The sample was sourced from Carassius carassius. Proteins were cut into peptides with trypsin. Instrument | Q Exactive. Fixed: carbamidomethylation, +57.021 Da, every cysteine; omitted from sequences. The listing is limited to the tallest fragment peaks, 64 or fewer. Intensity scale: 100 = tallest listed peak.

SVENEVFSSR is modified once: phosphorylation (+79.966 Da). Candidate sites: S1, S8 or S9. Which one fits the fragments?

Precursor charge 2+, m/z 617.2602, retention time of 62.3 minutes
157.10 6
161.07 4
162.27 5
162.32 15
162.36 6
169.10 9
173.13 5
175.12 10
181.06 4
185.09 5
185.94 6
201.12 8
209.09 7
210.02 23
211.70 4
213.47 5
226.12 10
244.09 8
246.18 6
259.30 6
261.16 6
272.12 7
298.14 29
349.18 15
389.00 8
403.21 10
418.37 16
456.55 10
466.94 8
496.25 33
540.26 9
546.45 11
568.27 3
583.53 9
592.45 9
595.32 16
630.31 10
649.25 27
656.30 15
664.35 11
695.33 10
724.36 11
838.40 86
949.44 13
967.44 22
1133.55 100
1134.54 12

Agreement with y4 at 496.25, y7 at 838.40 and y8 at 967.44 is found for S1 but not for S8. Judged by y4 at 496.25, y7 at 838.40 and y8 at 967.44, the fit is to S1 and not to S9. S1 carries the modification: S[+79.9663]VENEVFSSR.

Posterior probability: 99%
Fragment ions: 169.10 (b2-98), 175.12 (y1), 298.14 (b3-98), 349.18 (y3), 496.25 (y4), 568.27 (precursor-98^2), 595.32 (y5), 724.36 (y6), 838.40 (y7), 949.44 (y8-18), 967.44 (y8)